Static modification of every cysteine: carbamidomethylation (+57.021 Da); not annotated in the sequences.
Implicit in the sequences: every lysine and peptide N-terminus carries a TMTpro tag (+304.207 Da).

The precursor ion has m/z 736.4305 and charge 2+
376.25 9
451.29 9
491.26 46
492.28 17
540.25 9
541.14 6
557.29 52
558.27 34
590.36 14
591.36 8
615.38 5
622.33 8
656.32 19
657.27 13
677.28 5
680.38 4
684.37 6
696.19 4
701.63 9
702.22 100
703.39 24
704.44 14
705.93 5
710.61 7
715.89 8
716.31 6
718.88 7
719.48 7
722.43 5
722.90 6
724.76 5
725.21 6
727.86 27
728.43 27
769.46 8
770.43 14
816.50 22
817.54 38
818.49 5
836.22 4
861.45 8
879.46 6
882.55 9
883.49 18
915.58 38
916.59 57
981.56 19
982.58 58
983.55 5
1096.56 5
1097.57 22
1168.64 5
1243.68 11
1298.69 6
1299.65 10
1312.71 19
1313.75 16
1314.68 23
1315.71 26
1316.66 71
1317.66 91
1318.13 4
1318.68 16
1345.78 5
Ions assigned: y6 557.29, y7 656.32, y8 769.46, y9 882.55, y10 981.56, y11 1096.56, b1 376.25, b2 491.26, b3 590.36, b4 703.39, b5 816.50, b6 915.58, y6-NH3 540.25, b2+i 492.28, b4+i 704.44
Sequence: ADVLLVPGGGNR [confident, 99%]
Mass error: -1.0 ppm
Explained intensity: 26%
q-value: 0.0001
From protein: ThiJ/PfpI family protein (KY5_0869, A0A291Q318)
Observed mass: 1470.846 Da
Residues whose order the peaks leave open: P7-R12

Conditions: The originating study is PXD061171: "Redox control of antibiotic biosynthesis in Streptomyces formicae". Sample origin: Streptomyces formicae. The digestion used trypsin. MS instrument: Orbitrap Eclipse | fragmentation: CID. Expect fragment mass errors of up to 0.5 m/z.